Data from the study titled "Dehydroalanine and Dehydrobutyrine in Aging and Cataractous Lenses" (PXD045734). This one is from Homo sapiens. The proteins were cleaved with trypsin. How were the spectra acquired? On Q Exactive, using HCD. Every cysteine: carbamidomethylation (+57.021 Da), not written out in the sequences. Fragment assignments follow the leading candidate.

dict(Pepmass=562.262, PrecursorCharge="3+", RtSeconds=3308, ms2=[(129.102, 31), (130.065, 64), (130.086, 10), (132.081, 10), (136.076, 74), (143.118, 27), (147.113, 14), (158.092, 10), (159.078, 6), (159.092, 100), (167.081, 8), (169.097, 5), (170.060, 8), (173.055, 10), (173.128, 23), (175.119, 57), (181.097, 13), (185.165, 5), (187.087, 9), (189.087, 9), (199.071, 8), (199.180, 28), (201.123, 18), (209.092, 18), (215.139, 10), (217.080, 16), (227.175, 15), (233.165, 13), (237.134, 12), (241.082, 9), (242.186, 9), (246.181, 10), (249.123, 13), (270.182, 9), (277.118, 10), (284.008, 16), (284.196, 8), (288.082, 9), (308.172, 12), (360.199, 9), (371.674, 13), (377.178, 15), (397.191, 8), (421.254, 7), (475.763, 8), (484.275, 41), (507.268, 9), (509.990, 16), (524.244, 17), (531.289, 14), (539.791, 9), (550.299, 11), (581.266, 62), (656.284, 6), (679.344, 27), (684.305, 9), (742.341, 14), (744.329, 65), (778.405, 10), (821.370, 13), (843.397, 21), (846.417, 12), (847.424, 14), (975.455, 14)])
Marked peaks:
m/z 159.092: immonium W
m/z 136.076: immonium Y
m/z 744.329: y6
m/z 581.266: y5
m/z 175.119: y1
m/z 843.397: y7
m/z 524.244: y4
m/z 377.178: y3
m/z 173.055: b2
m/z 158.092: y1-NH3
m/z 288.082: b3
m/z 656.284: b7
Best hit: GDDAPSLWVYGFSDR
P(correct): 99%
Could also be: none in contention
PTMs: none
Calculated monoisotopic mass: 1683.7529 Da
Share of listed intensity explained: 38%
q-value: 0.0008
From protein: Beta-crystallin B1 (CRYBB1, P53674)
Protein positions: 168-182
Precursor neutral mass: 1683.764 Da
Stretches of unproven order: G1-D2, A4-L7, S13-D14